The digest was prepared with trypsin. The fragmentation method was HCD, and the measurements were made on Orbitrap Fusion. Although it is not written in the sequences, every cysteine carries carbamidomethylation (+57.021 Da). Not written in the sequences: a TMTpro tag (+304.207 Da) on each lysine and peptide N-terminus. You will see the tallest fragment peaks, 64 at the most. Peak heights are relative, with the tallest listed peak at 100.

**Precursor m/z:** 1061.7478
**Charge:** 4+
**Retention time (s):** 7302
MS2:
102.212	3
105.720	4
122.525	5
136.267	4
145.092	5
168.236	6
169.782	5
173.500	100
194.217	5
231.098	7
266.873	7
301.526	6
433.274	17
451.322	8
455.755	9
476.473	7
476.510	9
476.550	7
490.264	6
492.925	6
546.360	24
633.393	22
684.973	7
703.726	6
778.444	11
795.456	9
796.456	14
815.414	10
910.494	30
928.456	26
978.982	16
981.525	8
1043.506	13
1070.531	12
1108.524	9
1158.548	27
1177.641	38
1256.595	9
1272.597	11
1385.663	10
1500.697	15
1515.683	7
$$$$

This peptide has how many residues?
It has 32 residues.

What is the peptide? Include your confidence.
QISYNCSDLDQSNVTEETPEGEEHPVADTENK [0.99]

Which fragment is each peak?
y1+ at 451.322, y4+ at 795.456, y6+ at 981.525, y8+ at 1177.641, y12++ at 815.414, y14++ at 928.456, y15++ at 978.982, y16++ at 1043.506, y18++ at 1158.548, b1+ at 433.274, b2+ at 546.360, b3+ at 633.393, b4+ at 796.456, b5+ at 910.494, b6+ at 1070.531, b8+ at 1272.597, b9+ at 1385.663, b10+ at 1500.697, y20-NH3++ at 1256.595, b4-H2O+ at 778.444, internal TE at 231.098